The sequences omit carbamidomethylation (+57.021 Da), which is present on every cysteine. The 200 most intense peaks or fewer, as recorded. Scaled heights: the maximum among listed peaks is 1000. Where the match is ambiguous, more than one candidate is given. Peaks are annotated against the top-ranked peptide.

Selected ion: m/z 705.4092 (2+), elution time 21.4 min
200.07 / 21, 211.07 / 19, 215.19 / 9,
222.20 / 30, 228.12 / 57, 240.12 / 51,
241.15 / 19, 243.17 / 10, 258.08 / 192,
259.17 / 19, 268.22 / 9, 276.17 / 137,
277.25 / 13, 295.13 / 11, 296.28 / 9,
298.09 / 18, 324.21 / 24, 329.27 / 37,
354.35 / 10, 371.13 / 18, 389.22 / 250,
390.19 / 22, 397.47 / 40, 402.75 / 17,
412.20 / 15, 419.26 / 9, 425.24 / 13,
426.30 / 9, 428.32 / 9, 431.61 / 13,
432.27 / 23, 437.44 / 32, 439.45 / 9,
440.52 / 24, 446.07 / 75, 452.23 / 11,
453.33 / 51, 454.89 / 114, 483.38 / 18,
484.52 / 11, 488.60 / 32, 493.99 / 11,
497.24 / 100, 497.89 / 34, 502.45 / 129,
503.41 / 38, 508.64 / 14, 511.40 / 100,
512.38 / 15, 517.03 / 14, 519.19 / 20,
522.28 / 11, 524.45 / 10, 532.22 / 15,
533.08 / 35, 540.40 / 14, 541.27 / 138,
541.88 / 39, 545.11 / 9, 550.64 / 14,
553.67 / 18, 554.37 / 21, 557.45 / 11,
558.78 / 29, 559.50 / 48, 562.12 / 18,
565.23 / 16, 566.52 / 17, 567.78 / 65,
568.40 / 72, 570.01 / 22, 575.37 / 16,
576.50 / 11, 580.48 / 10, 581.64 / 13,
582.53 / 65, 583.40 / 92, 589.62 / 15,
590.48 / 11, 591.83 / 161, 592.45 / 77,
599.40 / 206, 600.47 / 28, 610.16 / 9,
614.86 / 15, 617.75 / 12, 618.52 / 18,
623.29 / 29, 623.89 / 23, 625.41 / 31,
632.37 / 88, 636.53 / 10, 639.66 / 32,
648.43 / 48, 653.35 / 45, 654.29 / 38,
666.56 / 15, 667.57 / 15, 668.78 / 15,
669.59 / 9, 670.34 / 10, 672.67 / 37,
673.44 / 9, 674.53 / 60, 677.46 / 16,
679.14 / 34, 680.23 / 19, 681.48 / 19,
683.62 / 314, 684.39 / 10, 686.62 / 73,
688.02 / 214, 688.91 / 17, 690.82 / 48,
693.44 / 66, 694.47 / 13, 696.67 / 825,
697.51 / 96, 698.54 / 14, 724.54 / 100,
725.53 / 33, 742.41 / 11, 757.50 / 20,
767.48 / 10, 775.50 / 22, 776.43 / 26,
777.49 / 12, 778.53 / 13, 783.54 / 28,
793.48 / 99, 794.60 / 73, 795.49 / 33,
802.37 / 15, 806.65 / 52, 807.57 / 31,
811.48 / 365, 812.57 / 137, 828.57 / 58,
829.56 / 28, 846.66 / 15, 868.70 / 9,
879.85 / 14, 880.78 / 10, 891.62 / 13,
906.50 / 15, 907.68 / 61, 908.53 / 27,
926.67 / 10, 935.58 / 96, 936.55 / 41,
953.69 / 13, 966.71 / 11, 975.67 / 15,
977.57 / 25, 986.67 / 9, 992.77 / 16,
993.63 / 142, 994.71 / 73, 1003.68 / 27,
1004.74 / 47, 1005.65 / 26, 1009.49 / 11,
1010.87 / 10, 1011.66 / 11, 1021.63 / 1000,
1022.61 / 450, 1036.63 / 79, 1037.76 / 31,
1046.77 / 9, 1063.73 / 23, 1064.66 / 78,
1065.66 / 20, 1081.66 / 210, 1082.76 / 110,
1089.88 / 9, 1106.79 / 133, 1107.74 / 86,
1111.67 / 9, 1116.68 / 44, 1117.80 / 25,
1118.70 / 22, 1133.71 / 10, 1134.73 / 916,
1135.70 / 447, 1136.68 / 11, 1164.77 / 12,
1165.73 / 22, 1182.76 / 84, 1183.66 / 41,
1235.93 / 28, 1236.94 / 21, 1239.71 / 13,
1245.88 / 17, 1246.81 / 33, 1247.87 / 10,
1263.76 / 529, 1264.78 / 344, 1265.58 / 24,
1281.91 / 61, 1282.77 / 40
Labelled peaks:
228.12,b2
276.17,y2
329.27,b3
389.22,y3
390.19,y3 isotope
454.89,b9^2+
502.45,y4
503.41,y4 isotope
511.40,b10^2+
541.27,y10^2+
554.37,a5
591.83,y11^2+
599.40,y5
600.47,y5 isotope
625.41,a6
632.37,b12^2+
653.35,b6
696.67,parent-18^2+
724.54,b7
725.53,b7 isotope
757.50,y7
783.54,a8
793.48,b8-18
811.48,b8
812.57,b8 isotope
828.57,y8
829.56,y8 isotope
993.63,a10
1003.68,b10-18
1021.63,b10
1022.61,b10 isotope
1063.73,y10-18
1064.66,y10-17
1065.66,y10-17 isotope
1081.66,y10
1082.76,y10 isotope
1116.68,b11-18
1134.73,b11
1135.70,b11 isotope
1165.73,y11-17
1182.76,y11
1183.66,y11 isotope
1246.81,b12-17
1247.87,b12-17 isotope
1263.76,b12
1264.78,b12 isotope
Top candidate: NLTPRAASPIIEK
Confidence: 0.99
PTMs: none; Formula: C62H108N18O19; Error: +0.0 ppm; Intensity explained: 62%; Bonds covered: 10 of 12; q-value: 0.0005; Precursor neutral mass: 1408.804 Da; Peptide ends: one end was not made by the enzyme

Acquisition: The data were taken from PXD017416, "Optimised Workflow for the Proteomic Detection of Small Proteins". The sample analysed here came from Bacillus subtilis subsp. subtilis str. 168. Sample conditions: strain: 168 trp+; material: cells (intracellular proteins); extract: Lys-C digest; method: LTQ Orbitrap Elite, CID. Spectra were acquired by CID fragmentation. MS2 resolution: low (0.5 m/z tolerance).